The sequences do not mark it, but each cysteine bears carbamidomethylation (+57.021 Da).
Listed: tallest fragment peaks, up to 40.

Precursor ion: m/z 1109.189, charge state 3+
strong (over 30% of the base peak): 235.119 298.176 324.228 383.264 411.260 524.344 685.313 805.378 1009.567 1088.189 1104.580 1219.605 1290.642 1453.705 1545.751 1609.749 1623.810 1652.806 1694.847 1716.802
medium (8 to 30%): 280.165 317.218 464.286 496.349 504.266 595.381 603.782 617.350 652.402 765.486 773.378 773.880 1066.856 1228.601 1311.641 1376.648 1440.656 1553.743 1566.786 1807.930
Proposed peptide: DRDIAM[+15.9949]VFQNYALYPHM[+15.9949]SVFDNMAFGLK (0.85)
PTMs: oxidation on M6 and oxidation on M17 | Molecular formula: C150H221N37O43S3 | Bond coverage: 8 of 27 | Species: Acetivibrio thermocellus | Order taken from the database: D1-N10, P15-M17, S18-A24, G26-K28
Fragment annotation: y3 +GLK at 317.218; y4 +F at 464.286; y11 at 1228.601; y14 +PHM[+15.9949] at 1609.749; y14^2 at 805.378; b10^2 at 603.782; b11^2 +Y at 685.313; b12 +A at 1440.656; b13 +L at 1553.743; b14 +Y at 1716.802; y12-64 at 1311.641; y14-64 at 1545.751; y14-64^2 at 773.378; b14-64 at 1652.806; y14-64^2 iso1 at 773.880

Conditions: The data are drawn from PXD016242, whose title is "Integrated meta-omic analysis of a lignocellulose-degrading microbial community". The sample: organism: SEM1b microbial consortium (Ruminiclostridium thermocellum, Coprothermobacter proteolyticus, Methanothermobacter thermautotrophicus and others); material: cells from culture; medium: spruce cellulose medium; time: 13 h. enzyme=trypsin. Mass spectrometer Q Exactive, fragmentation HCD.